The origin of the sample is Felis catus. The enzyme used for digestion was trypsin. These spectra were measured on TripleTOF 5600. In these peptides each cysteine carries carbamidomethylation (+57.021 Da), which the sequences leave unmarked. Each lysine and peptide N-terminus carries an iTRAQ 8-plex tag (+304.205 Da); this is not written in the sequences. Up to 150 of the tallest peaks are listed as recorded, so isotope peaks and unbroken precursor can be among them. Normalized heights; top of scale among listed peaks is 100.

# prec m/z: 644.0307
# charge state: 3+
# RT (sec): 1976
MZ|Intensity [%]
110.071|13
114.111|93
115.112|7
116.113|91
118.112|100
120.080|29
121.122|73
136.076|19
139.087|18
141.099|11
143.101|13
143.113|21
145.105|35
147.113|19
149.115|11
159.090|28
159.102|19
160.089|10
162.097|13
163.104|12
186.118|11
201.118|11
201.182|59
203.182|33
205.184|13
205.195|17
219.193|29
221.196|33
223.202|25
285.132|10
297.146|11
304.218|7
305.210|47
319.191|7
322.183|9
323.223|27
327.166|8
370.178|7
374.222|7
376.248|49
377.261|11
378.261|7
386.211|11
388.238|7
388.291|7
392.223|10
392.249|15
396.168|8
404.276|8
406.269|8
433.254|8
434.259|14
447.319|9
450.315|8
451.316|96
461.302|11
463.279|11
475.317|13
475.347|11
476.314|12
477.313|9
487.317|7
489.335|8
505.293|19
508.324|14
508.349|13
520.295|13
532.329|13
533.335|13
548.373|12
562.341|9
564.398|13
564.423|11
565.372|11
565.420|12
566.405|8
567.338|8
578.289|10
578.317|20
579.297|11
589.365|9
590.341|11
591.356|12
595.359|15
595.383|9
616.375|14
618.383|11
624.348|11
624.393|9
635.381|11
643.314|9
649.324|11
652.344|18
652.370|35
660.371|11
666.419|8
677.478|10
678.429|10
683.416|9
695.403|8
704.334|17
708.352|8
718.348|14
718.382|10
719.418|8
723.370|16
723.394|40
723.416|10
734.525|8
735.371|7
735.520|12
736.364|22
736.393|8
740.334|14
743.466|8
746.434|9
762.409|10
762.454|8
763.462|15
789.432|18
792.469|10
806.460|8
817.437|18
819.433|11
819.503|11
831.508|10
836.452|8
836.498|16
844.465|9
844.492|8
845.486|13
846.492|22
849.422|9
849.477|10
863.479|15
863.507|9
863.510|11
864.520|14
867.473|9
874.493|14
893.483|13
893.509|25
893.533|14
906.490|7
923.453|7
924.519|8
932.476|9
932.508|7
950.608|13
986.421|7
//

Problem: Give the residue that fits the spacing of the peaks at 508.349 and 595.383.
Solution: Measured gap 87.034 versus residue mass 87.032: a match to serine (S).

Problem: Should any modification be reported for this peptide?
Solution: None to report.

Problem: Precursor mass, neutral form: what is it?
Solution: A neutral mass of 1929.070 Da follows from (m/z − 1.00728) × 3.

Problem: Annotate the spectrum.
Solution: reporter at 114.111, reporter at 115.112, reporter at 116.113, reporter at 118.112, reporter at 121.122, a1 at 406.269, b1 at 434.259, y1 at 451.316, b2 at 505.293, y2 at 508.349, y11-H2O^2+ at 595.359, y3 at 595.383, b3 at 652.370, y4 at 666.419, a4 at 695.403, b4 at 723.394, y6-H2O at 792.469, b5 at 836.498, y7-H2O at 849.477, y7 at 867.473, b6 at 893.509, y8-H2O at 906.490, y8 at 924.519

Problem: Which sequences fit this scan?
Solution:
1. EAFAIGLGGGSASGK [99%]

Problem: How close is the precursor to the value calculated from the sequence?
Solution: Calculated m/z: 644.0333; error: -4.1 ppm.

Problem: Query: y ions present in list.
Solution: y1, y2, y3, y4, y7 and y8.

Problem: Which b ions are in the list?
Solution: b1, b2, b3, b4, b5 and b6.

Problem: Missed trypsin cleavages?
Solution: Missed sites: 0.